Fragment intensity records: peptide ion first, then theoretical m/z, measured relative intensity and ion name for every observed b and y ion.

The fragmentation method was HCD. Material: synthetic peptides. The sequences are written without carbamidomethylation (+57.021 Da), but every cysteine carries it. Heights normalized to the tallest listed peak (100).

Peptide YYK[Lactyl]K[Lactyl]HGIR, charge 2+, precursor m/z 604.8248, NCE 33
175.119 23 y1
288.203 5 y2
327.134 7 b2
341.703 2 y5(2+)
345.224 38 y3
364.187 8 b4(2+)
441.761 39 y6(2+)
482.283 63 y4
523.293 55 y7(2+)
527.250 26 b3
682.399 73 y5
727.366 3 b4
864.425 4 b5
882.516 100 y6
921.446 3 b6
1034.531 2 b7
1045.579 27 y7

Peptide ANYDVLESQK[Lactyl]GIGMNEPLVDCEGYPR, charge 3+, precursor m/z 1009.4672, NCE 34
175.119 61 y1
186.087 62 b2
272.172 100 y2
349.151 17 b3
435.235 19 y3
464.178 57 b4
492.257 82 y4
563.246 40 b5
621.299 23 y5
676.330 30 b6
805.373 21 b7
892.405 9 b8
1277.601 15 b11
1334.604 15 y11
1478.179 36 y25(2+)
1636.709 13 y14
1806.815 8 y16

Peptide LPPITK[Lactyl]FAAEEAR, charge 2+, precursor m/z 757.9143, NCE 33
175.119 12 y1
211.144 20 b2
246.156 12 y2
308.197 12 b3
375.199 5 y3
421.281 2 b4
504.241 6 y4
547.777 1 y9(2+)
575.278 6 y5
646.315 11 y6
652.846 13 y11(2+)
701.372 86 y12(2+)
793.384 21 y7
993.500 17 y8
1094.548 36 y9
1207.632 11 y10
1304.684 100 y11
1401.737 2 y12

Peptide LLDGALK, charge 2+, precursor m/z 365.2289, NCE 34
147.113 100 y1
227.175 51 b2
260.197 84 y2
331.234 10 y3
388.255 57 y4
503.282 77 y5
616.366 49 y6

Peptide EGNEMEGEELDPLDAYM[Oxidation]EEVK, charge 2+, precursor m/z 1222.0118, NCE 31
147.113 47 y1
187.071 11 b2
246.181 20 y2
301.114 47 b3
375.224 22 y3
430.157 56 b4
504.266 25 y4
561.197 21 b5
605.787 1 y10(2+)
651.302 50 y5
663.300 11 y11(2+)
690.240 26 b6
747.261 4 b7
814.365 28 y6
876.304 20 b8
885.402 53 y7
1000.429 28 y8
1005.347 9 b9
1007.437 3 y17(2+)
1071.958 3 y18(2+)
1113.513 9 y9
1118.431 4 b10
1210.566 100 y10
1233.458 8 b11
1325.593 50 y11
1438.677 27 y12
1443.594 1 b13
1567.720 15 y13
1696.762 4 y14
1753.784 6 y15

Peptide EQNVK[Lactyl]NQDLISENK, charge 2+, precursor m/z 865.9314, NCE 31
147.113 14 y1
258.108 53 b2
261.156 38 y2
372.151 39 b3
390.198 11 y3
471.220 22 b4
477.230 100 y4
530.767 1 y9(2+)
571.278 10 b9(2+)
590.314 36 y5
630.825 9 y10(2+)
671.336 26 b5
703.398 20 y6
785.379 3 b6
801.410 2 y13(2+)
818.425 28 y7
946.484 27 y8
1060.527 56 y9
1141.548 5 b9
1260.643 49 y10
1359.711 6 y11
1473.754 11 y12